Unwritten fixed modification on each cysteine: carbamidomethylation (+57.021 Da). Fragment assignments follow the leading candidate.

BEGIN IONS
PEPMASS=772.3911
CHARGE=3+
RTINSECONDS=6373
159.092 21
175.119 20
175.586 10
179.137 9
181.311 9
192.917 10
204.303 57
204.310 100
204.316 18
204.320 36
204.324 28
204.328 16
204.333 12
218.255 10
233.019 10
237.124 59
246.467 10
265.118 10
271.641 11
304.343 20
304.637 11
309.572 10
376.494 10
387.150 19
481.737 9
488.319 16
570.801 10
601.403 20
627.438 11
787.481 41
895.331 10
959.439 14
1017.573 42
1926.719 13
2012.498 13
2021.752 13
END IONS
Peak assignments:
y1 +R: 175.12
y4 +SLL: 488.32
y5 +I: 601.40
y6 +W: 787.48
y8 +TE: 1017.57
b2 +TY: 265.12
a2: 237.12
internal-PSSD: 387.15
immonium W: 159.09
Likeliest peptide: TYTFSAPSSDLQTEWISLLR
Certainty: 90%
Competing matches: none close
Chemical formula: C105H159N25O34; Calculated mass: 2314.1481 Da; Mass error: +1.4 ppm; Bonds covered: 6 of 19; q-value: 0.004; Stretches of unproven order: T1-Y2, T3-Q12, T13-E14, S17-L19

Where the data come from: Protease used: trypsin. Acquisition instrument: Q Exactive.